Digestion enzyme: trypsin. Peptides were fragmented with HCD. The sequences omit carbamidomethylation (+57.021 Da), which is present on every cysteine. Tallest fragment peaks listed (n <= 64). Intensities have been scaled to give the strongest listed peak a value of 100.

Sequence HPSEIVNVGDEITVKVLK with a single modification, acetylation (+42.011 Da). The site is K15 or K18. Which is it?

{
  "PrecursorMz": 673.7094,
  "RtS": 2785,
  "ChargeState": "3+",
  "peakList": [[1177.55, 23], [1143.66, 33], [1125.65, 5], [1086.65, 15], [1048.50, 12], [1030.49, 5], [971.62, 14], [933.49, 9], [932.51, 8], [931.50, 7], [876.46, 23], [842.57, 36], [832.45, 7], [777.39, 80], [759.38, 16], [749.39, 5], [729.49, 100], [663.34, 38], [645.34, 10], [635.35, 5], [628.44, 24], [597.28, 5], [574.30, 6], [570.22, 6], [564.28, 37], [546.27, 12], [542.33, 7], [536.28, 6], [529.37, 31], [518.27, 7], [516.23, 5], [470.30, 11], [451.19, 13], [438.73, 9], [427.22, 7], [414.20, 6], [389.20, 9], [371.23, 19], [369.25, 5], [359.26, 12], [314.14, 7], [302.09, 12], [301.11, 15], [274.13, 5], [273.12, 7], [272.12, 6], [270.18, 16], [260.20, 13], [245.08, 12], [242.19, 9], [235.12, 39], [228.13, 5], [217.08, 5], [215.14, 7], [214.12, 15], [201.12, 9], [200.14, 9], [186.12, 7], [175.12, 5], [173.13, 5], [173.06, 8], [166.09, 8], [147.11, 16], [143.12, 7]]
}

ion(s): y1 at 147.11, y2 at 260.20 and y3 at 359.26 | fits: K15 | does not fit: K18. So it is K15: HPSEIVNVGDEITVK[Acetyl]VLK.

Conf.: fairly confident
Interpreted peaks: 147.11 is y1, 260.20 is y2, 359.26 is y3, 529.37 is y4, 628.44 is y5, 729.49 is y6, 842.57 is y7, 971.62 is y8, 1086.65 is y9, 1143.66 is y10, 235.12 is b2, 451.19 is b4, 564.28 is b5, 663.34 is b6, 777.39 is b7, 389.20 is b7^2, 876.46 is b8, 438.73 is b8^2, 1048.50 is b10, 1177.55 is b11, 242.19 is y2-H2O, 1125.65 is y10-H2O, 546.27 is b5-H2O, 645.34 is b6-H2O, 759.38 is b7-H2O, 1030.49 is b10-H2O, 536.28 is a5, 635.35 is a6, 749.39 is a7, 173.06 is int(GD), 173.13 is int(TV-CO), 186.12 is int(VN-CO), 201.12 is int(TV), 214.12 is int(VN), 215.14 is int(IT), 217.08 is int(SE), 245.08 is int(DE), 270.18 is int(VK[Acetyl]), 272.12 is int(VGD), 314.14 is int(PSE), 369.25 is int(VK[Acetyl]V), 371.23 is int(TVK[Acetyl]), 427.22 is int(PSEI), 470.30 is int(TVK[Acetyl]V), 143.12 is K(ac) immonium